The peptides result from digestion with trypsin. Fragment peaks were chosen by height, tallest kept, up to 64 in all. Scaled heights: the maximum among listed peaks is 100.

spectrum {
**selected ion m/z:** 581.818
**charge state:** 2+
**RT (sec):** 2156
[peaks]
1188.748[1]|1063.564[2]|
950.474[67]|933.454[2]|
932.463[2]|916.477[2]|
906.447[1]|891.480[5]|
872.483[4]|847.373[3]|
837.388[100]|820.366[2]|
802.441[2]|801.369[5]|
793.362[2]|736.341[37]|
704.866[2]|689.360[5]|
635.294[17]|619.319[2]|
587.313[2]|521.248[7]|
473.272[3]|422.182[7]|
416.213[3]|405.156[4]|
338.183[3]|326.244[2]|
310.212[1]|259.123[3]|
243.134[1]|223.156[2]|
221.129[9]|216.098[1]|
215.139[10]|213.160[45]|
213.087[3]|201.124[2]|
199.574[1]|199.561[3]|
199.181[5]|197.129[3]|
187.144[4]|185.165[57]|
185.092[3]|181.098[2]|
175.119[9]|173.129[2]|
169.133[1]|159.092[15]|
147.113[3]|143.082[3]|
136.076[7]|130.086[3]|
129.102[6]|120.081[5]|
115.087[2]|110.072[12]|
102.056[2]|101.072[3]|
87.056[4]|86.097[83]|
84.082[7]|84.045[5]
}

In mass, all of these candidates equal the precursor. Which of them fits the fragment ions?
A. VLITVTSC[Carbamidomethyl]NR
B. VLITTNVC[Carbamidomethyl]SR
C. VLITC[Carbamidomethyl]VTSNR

B fits best. Compare the matched b and y ions: 7 for A, 10 for B and 8 for C.

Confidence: almost certain, 99%
Peak annotations:
837.388 y7
86.097 imm L/I
950.474 y8
185.165 a2
213.160 b2
736.341 y6
635.294 y5
215.139 internal IT
175.119 y1
521.248 y4
422.182 y3
187.144 internal IT-CO
87.056 imm N
405.156 y3-NH3
197.129 internal IT-H2O
416.213 internal TTNV
1063.564 y9
933.454 y8-NH3
932.463 y8-H2O
820.366 y7-NH3
326.244 b3
216.098 internal TN